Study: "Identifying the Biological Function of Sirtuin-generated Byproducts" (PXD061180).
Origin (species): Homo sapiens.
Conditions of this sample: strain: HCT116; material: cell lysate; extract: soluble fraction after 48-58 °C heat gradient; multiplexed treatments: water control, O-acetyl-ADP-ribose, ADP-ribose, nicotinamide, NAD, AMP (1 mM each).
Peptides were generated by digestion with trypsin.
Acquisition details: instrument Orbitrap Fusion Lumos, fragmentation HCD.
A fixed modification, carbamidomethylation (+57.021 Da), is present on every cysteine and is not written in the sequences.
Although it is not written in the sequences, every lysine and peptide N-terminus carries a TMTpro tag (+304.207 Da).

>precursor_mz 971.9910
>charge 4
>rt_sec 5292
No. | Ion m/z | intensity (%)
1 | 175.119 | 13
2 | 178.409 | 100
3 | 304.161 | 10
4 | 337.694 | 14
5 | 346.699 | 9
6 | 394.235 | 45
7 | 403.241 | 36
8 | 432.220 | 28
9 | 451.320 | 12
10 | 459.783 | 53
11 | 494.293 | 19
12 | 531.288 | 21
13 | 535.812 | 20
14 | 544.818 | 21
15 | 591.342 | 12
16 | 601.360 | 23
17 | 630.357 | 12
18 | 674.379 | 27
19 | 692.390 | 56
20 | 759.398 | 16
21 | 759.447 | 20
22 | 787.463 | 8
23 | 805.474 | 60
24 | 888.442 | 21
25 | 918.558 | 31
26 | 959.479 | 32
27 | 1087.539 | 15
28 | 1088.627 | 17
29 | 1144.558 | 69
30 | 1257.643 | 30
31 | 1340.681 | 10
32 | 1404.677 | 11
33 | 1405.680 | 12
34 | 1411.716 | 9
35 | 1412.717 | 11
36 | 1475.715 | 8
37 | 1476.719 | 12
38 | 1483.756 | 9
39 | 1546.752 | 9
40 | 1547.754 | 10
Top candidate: ASGATILSTLANLEGEETFEAAM(+15.99)LGQAEEVVQER
Estimated probability: 99%
Mods: oxidation on M23 | Monoisotopic mass: 3883.9322 Da | Error: +0.7 ppm | Share of listed intensity explained: 60% | Protein: T-complex protein 1 subunit alpha (TCP1, P17987) | Taxon: Homo sapiens | Precursor neutral mass: 3883.935 Da
Peak labels:
175.119	y1
304.161	y2
432.220	y3
531.288	y4
591.342	b4
630.357	y5
674.379	b5-18
692.390	b5
759.398	y6
787.463	b6-18
805.474	b6
888.442	y7
918.558	b7
959.479	y8
1087.539	y9
1088.627	b9-18
1144.558	y10
1257.643	y11
1340.681	y12-64
1404.677	y12
1405.680	y12 iso1
1411.716	y13-64
1412.717	y13-64 iso1
1475.715	y13
1476.719	y13 iso1
1546.752	y14
1547.754	y14 iso1